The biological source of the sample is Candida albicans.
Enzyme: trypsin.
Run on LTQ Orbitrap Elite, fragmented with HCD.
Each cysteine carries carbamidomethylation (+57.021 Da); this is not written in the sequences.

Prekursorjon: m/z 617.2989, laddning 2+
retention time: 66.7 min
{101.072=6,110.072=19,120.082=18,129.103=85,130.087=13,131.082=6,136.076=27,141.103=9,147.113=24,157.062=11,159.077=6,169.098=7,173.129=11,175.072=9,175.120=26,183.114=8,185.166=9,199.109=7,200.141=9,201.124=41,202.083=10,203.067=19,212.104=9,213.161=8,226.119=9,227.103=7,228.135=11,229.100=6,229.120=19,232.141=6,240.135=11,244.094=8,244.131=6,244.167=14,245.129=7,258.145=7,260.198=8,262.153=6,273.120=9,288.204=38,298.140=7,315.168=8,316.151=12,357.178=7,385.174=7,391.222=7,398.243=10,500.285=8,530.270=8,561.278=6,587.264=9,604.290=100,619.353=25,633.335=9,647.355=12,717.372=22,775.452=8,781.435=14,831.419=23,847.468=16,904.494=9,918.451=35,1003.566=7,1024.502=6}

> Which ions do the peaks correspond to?
175.120 [y1] | 262.153 [y2] | 604.290 [y5] | 717.372 [y6] | 831.419 [y7] | 918.451 [y8] | 203.067 [b2] | 316.151 [b3] | 245.129 [y2-NH3] | 587.264 [y5-NH3] | 298.140 [b3-H2O] | 385.174 [b4-H2O] | 175.072 [a2] | 315.168 [internal LSN]

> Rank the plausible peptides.
SDLSNLPNMSR (almost certain)

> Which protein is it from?
Mitochondrial 54S ribosomal protein YmL8 (MRPL8, Q59RQ4), residues 204 to 214.

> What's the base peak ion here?
m/z 604.290 is labelled y5, which refers to the last 5 residues (PNMSR), charge 1+.

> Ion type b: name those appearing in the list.
b2 and b3.

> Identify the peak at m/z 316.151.
The peak at m/z 316.151 is the ion b3, which here means the first 3 residues (SDL), charge 1+.